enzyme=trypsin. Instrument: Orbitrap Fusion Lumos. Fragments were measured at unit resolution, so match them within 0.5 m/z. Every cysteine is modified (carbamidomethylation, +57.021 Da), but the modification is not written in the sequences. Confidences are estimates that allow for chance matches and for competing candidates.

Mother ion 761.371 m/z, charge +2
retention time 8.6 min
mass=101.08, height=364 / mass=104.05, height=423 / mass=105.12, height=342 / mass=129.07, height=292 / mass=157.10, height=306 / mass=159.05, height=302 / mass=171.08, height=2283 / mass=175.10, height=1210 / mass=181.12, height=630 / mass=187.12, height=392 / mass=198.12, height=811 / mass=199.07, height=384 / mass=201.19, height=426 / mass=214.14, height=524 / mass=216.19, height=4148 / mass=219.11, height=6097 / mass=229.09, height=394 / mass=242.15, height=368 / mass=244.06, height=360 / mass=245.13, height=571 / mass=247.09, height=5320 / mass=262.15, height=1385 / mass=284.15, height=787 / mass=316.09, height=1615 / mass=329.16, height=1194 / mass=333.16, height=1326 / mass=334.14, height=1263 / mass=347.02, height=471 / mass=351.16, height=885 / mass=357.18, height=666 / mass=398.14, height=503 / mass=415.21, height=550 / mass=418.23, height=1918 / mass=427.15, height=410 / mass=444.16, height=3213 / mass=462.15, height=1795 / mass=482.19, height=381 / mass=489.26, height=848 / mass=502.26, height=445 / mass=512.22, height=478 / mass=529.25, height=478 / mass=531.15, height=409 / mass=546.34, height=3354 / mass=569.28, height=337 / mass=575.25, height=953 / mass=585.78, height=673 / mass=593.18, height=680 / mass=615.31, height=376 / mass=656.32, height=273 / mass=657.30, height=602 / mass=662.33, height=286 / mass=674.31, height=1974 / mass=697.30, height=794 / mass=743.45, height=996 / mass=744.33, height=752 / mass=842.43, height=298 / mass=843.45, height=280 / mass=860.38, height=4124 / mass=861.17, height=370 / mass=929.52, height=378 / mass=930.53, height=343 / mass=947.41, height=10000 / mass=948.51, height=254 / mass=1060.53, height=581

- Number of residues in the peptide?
  Residues: 15.

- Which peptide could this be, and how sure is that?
  DMSQISVSQGAGVSR (99%)

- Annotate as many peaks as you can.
  947.41 = y10, 219.11 = a2, 247.09 = b2, 860.38 = y9, 546.34 = y6, 444.16 = b4-H2O, 674.31 = y7, 418.23 = y4, 462.15 = b4, 316.09 = b3-H2O, 262.15 = y2, 334.14 = b3, 175.10 = y1, 329.16 = y7-H2O^2 or y7-NH3^2, 743.45 = y8-H2O or b7-H2O, 575.25 = b5, 489.26 = y5, 657.30 = y7-NH3, 1060.53 = y11, 245.13 = y2-NH3, 529.25 = y6-NH3, 104.05 = immonium M, 229.09 = b2-H2O, 929.52 = y10-H2O, 244.06 = y2-H2O, 157.10 = y1-H2O, 842.43 = y9-H2O, 662.33 = b6, 656.32 = y7-H2O

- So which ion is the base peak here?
  For m/z 947.41, the assignment is y10: the last 10 residues (SVSQGAGVSR), charge 1+.